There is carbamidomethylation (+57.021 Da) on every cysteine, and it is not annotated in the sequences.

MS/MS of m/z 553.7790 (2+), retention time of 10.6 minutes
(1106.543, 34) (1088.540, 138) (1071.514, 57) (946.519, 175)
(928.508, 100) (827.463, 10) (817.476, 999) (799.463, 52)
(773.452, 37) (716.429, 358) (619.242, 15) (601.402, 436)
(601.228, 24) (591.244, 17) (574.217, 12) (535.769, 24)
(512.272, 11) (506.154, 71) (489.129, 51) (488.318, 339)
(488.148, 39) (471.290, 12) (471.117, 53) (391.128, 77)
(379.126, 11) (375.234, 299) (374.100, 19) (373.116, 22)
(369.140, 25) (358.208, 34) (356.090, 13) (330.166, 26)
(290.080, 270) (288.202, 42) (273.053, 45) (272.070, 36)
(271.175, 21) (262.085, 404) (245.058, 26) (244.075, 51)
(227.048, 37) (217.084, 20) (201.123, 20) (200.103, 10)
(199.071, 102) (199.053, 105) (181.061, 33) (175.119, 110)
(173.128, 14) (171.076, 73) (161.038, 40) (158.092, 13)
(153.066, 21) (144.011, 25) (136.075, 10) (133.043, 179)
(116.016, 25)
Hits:
1) CETDLLSIR	near certain, 99%
Mass error: -0.3 ppm
Share of listed intensity explained: 80%
Neutral mass: 1105.543 Da
Annotation:
* 175.119 = y1 +R
* 288.202 = y2 +I
* 375.234 = y3 +S
* 488.318 = y4 +L
* 601.402 = y5 +L
* 716.429 = y6 +D
* 817.476 = y7 +T
* 946.519 = y8 +E
* 290.080 = b2 +CE
* 391.128 = b3 +T
* 506.154 = b4 +D
* 619.242 = b5 +L
* 158.092 = y1-NH3
* 271.175 = y2-NH3
* 358.208 = y3-NH3
* 471.290 = y4-NH3
* 799.463 = y7-H2O
* 928.508 = y8-H2O
* 272.070 = b2-H2O
* 373.116 = b3-H2O
* 488.148 = b4-H2O
* 601.228 = b5-H2O
* 133.043 = a1
* 262.085 = a2
* 591.244 = a5
* 1106.543 = prec
* 173.128 = internal LS-CO
* 201.123 = internal LS
* 330.166 = internal TDL

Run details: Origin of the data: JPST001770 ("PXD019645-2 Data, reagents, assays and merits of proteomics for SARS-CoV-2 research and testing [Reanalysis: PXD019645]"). Protease for the digest: trypsin. Measured on Orbitrap Fusion Lumos.